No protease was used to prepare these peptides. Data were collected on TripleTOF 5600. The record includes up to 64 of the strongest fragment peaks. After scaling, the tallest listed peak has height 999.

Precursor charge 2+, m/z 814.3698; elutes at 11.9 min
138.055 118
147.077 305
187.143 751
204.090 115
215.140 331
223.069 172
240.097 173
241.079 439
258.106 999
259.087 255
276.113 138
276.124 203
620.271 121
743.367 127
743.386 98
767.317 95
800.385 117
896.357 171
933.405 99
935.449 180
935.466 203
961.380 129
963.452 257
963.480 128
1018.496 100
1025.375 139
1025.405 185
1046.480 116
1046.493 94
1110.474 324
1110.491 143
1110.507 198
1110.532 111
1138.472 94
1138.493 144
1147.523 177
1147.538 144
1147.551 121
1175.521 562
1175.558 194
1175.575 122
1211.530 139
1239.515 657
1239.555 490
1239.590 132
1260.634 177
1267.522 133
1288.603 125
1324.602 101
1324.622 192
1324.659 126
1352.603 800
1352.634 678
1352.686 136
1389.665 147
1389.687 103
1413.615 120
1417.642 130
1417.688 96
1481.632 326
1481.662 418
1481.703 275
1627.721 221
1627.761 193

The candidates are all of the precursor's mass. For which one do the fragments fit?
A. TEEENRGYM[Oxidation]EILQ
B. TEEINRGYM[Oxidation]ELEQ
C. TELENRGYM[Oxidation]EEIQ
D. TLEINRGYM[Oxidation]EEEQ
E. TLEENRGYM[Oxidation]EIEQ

(E)
A count of matched b and y ions gives 2 for A, 10 for B, 8 for C, 6 for D and 12 for E.

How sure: near certain
Peaks accounted for:
- y1, 147.077
- y2, 276.124
- y11, 1413.615
- b2, 215.140
- b6, 743.367
- b7, 800.385
- b8, 963.452
- b9, 1110.491
- b10, 1239.515
- b10++, 620.271
- b11, 1352.603
- b12, 1481.662
- y2-H2O, 258.106
- y9-NH3, 1138.493
- y10-NH3, 1267.522
- b9-CH4SO, 1046.493
- a2, 187.143
- a8, 935.466
- a11, 1324.622
- precursor, 1627.721